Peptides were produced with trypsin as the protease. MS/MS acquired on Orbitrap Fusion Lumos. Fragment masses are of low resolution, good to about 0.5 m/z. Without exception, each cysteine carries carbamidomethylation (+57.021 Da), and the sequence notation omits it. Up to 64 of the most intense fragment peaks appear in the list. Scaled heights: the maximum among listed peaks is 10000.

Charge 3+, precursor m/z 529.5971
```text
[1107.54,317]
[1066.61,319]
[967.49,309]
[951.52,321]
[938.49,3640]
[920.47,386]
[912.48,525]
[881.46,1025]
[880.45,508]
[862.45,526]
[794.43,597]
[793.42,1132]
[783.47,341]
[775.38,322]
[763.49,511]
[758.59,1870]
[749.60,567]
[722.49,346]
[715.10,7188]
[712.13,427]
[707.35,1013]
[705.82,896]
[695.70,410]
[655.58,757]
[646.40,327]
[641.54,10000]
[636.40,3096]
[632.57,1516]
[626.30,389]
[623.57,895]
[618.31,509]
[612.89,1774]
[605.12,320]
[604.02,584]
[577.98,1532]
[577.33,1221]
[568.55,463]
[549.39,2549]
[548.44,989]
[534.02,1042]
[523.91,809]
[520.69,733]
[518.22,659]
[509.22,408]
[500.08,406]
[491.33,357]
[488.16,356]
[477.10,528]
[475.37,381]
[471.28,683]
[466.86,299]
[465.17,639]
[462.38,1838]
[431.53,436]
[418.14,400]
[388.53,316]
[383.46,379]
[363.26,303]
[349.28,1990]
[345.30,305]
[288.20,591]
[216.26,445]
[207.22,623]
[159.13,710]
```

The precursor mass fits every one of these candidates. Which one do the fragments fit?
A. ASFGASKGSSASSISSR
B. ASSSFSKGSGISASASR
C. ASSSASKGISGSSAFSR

A, that is, ASFGASKGSSASSISSR.

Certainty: 99%
Peak annotations: 159.13 b2, 288.20 b3-18, 349.28 y3, 363.26 b4, 462.38 y4, 523.91 prec-18^3+, 534.02 y11^2+, 549.39 y5, 577.33 y12^2+, 612.89 y13^2+, 632.57 y14-18^2+, 636.40 y6, 641.54 y14^2+, 705.82 y15-18^2+, 715.10 y15^2+, 758.59 y16^2+, 775.38 b9-18, 793.42 b9, 862.45 b10-18, 880.45 b10, 881.46 y9, 920.47 y10-18, 938.49 y10, 951.52 b11, 1066.61 y11, 1107.54 b13-18